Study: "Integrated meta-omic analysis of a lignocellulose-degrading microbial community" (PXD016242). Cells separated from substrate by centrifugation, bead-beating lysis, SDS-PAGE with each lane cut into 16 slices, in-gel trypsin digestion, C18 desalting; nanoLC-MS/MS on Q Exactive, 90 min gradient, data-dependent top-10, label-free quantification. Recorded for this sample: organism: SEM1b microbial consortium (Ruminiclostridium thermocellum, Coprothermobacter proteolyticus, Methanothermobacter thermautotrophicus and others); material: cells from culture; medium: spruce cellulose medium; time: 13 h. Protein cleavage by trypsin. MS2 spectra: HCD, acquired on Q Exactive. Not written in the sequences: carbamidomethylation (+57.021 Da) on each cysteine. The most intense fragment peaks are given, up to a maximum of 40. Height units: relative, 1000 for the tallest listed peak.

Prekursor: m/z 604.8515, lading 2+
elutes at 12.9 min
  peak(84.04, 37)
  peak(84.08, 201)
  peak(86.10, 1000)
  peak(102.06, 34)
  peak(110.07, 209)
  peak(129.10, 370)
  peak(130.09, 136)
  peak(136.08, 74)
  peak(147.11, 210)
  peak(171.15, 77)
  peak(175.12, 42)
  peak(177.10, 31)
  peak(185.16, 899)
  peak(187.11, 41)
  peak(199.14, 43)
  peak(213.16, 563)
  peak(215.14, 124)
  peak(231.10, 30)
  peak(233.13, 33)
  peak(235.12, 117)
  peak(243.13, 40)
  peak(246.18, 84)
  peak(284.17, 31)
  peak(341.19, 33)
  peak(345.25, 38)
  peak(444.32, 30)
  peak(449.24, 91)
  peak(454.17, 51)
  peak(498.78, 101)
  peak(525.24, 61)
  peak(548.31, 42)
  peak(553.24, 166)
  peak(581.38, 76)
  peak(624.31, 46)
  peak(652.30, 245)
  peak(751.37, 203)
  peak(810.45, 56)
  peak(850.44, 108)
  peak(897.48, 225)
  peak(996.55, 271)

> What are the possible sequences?
IVVSNDHVVVK (prob. 0.99)

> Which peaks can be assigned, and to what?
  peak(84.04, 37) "none"
  peak(84.08, 201) "imm. K-NH3"
  peak(86.10, 1000) "imm. L/I"
  peak(102.06, 34) "none"
  peak(110.07, 209) "imm. H"
  peak(129.10, 370) "y1-H2O"
  peak(130.09, 136) "y1-NH3"
  peak(136.08, 74) "none"
  peak(147.11, 210) "y1"
  peak(171.15, 77) "internal VV-CO"
  peak(175.12, 42) "none"
  peak(177.10, 31) "none"
  peak(185.16, 899) "a2"
  peak(187.11, 41) "internal VS"
  peak(199.14, 43) "internal VV"
  peak(213.16, 563) "b2"
  peak(215.14, 124) "none"
  peak(231.10, 30) "none"
  peak(233.13, 33) "none"
  peak(235.12, 117) "none"
  peak(243.13, 40) "none"
  peak(246.18, 84) "y2"
  peak(284.17, 31) "none"
  peak(341.19, 33) "none"
  peak(345.25, 38) "y3"
  peak(444.32, 30) "y4"
  peak(449.24, 91) "y8++"
  peak(454.17, 51) "internal SNDH"
  peak(498.78, 101) "y9++"
  peak(525.24, 61) "none"
  peak(548.31, 42) "y10++"
  peak(553.24, 166) "none"
  peak(581.38, 76) "y5"
  peak(624.31, 46) "none"
  peak(652.30, 245) "none"
  peak(751.37, 203) "none"
  peak(810.45, 56) "y7"
  peak(850.44, 108) "none"
  peak(897.48, 225) "y8"
  peak(996.55, 271) "y9"

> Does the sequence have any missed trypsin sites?
Count: 0.

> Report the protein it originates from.
Large ribosomal subunit protein uL10 (rpl10, O27717, Methanothermobacter thermautotrophicus), residues 151 to 161.

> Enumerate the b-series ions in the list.
b2.